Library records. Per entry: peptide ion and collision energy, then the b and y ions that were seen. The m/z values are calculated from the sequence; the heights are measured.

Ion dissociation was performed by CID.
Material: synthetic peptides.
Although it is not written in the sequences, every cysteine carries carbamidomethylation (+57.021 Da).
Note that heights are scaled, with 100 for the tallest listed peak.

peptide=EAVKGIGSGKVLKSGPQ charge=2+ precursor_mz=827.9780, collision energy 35
244.13[12] (y2)
300.16[4] (b3)
301.15[8] (y3)
388.18[14] (y4)
400.22[1] (b9(2+))
428.25[5] (b4)
457.28[1] (y9(2+))
464.27[1] (b10(2+))
485.27[9] (b5)
513.80[1] (b11(2+))
516.28[33] (y5)
529.30[1] (y11(2+))
570.34[9] (b12(2+))
585.85[2] (y12(2+))
598.36[21] (b6)
614.36[25] (y13(2+))
629.36[31] (y6)
634.39[6] (b13(2+))
655.38[9] (b7)
678.40[81] (y14(2+))
706.42[11] (b15(2+))
727.94[53] (y15(2+))
728.43[53] (y7)
742.41[4] (b8)
754.94[21] (b16(2+))
763.46[39] (y16(2+))
799.43[4] (b9)
856.53[8] (y8)
913.55[22] (y9)
927.53[18] (b10)
1000.58[21] (y10)
1026.59[15] (b11)
1057.60[100] (y11)
1139.68[33] (b12)
1170.68[20] (y12)
1227.71[79] (y13)
1267.77[34] (b13)
1354.81[6] (b14)
1355.80[10] (y14)
1411.83[17] (b15)
1454.87[1] (y15)
1508.88[1] (b16)

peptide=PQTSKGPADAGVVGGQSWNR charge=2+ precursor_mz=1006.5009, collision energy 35
289.16[1] (y2)
327.17[5] (b3)
414.20[5] (b4)
475.24[2] (y3)
530.27[1] (y10(2+))
542.29[17] (b5)
562.27[6] (y4)
599.31[7] (b6)
623.30[1] (y12(2+))
633.33[1] (b14(2+))
690.33[2] (y5)
696.37[2] (b7)
707.35[2] (y14(2+))
735.86[2] (y15(2+))
747.35[8] (y6)
767.40[5] (b8)
769.38[1] (b17(2+))
804.37[33] (y7)
843.42[5] (y17(2+))
862.42[1] (b18(2+))
882.43[63] (b9)
893.95[11] (y18(2+))
903.44[21] (y8)
919.45[1] (b19(2+))
953.47[8] (b10)
957.97[1] (y19(2+))
1002.51[1] (y9)
1010.49[1] (b11)
1059.53[16] (y10)
1109.56[12] (b12)
1130.57[100] (y11)
1208.63[13] (b13)
1245.60[11] (y12)
1265.65[3] (b14)
1316.63[1] (y13)
1322.67[1] (b15)
1413.69[25] (y14)
1450.73[5] (b16)
1470.71[56] (y15)
1537.76[1] (b17)
1598.80[4] (y16)
1685.84[2] (y17)
1723.84[1] (b18)
1786.88[2] (y18)
1837.88[2] (b19)

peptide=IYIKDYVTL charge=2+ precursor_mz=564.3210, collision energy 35
233.15[47] (y2)
277.15[43] (b2)
317.18[1] (b5(2+))
332.22[3] (y3)
390.24[10] (b3)
426.25[1] (y7(2+))
448.25[2] (b7(2+))
495.28[3] (y4)
498.77[75] (b8(2+))
507.78[5] (y8(2+))
518.33[3] (b4)
610.31[2] (y5)
633.36[5] (b5)
738.40[25] (y6)
796.42[8] (b6)
851.49[95] (y7)
895.49[100] (b7)
996.54[40] (b8)
1014.55[7] (y8)

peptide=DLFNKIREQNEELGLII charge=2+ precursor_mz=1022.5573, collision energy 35
358.27[1] (y3)
376.19[2] (b3)
415.29[1] (y4)
490.23[3] (b4)
528.38[2] (y5)
618.32[5] (b5)
629.83[1] (b10(2+))
657.36[5] (y11(2+))
657.42[5] (y6)
694.35[3] (b11(2+))
731.41[14] (b6)
758.87[8] (b12(2+))
777.95[5] (y13(2+))
786.46[19] (y7)
815.42[16] (b13(2+))
834.97[13] (y14(2+))
843.93[14] (b14(2+))
887.51[11] (b7)
900.47[84] (b15(2+))
900.50[84] (y8)
908.50[2] (y15(2+))
957.01[100] (b16(2+))
965.04[13] (y16(2+))
1016.55[1] (b8)
1028.56[1] (y9)
1144.61[9] (b9)
1157.60[1] (y10)
1258.65[6] (b10)
1313.71[9] (y11)
1387.70[9] (b11)
1426.79[5] (y12)
1516.74[9] (b12)
1554.89[1] (y13)
1629.82[3] (b13)
1668.93[1] (y14)
1686.84[1] (b14)
1799.93[1] (b15)
1816.00[1] (y15)
1913.01[1] (b16)

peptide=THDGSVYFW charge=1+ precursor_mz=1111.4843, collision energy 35
352.17[1] (y2)
354.14[1] (b3)
411.16[1] (b4)
498.19[3] (b5)
515.23[1] (y3)
597.26[17] (b6)
614.30[1] (y4)
701.33[1] (y5)
758.35[2] (y6)
760.33[42] (b7)
873.38[3] (y7)
907.39[100] (b8)
1010.44[2] (y8)

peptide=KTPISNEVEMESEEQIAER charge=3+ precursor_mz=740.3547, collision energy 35
230.15[3] (b2)
264.16[1] (b5(2+))
304.16[32] (y2)
308.67[2] (y5(2+))
321.18[1] (b6(2+))
327.20[2] (b3)
373.20[2] (y6(2+))
375.20[51] (y3)
435.24[4] (b8(2+))
437.72[5] (y7(2+))
440.29[7] (b4)
481.23[13] (y8(2+))
488.28[29] (y4)
527.32[2] (b5)
565.28[12] (b10(2+))
611.27[11] (y10(2+))
616.34[37] (y5)
629.80[20] (b11(2+))
641.36[9] (b6)
673.32[24] (b12(2+))
675.80[11] (y11(2+))
745.38[6] (y6)
770.40[9] (b7)
802.36[32] (b14(2+))
866.39[32] (b15(2+))
869.47[9] (b8)
874.43[23] (y7)
890.39[7] (y15(2+))
922.93[84] (b16(2+))
946.93[1] (y16(2+))
958.45[100] (b17(2+))
961.46[28] (y8)
995.46[10] (y17(2+))
998.52[27] (b9)
1022.97[57] (b18(2+))
1045.98[15] (y18(2+))
1090.50[5] (y9)
1129.56[8] (b10)
1221.54[4] (y10)
1258.60[6] (b11)
1345.63[1] (b12)
1474.67[1] (b13)
1603.72[1] (b14)